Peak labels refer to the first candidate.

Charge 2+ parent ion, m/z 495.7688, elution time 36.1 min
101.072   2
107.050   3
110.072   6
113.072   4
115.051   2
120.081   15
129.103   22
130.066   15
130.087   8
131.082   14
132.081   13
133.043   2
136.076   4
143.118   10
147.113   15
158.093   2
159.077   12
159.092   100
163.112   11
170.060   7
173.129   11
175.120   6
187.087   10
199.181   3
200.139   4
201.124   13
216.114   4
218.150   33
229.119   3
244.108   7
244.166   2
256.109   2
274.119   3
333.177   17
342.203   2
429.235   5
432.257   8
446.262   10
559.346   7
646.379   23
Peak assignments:
mz,ion
147.113,y1 +K
218.150,y2 +A
333.177,y3 +D
446.262,y4 +L
559.346,y5 +L
646.379,y6 +S
159.077,b2 +TG
129.103,y1-18
130.087,y1-17
200.139,y2-18
201.124,y2-17
429.235,y4-17
131.082,a2
216.114,internal GW-28
229.119,internal LD
244.108,internal GW
256.109,internal WS-18
274.119,internal WS
342.203,internal LLD
159.092,imm. W
Leading candidate: TGWSLLDAK
Certainty: firm
Formula: C45H71N11O14
Backbone bonds with an ion: 7 of 8
Protein's organism: Equus caballus

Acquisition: Sample source (organism): Equus caballus. The proteins were cleaved with trypsin. Mass spectrometer used: Q Exactive.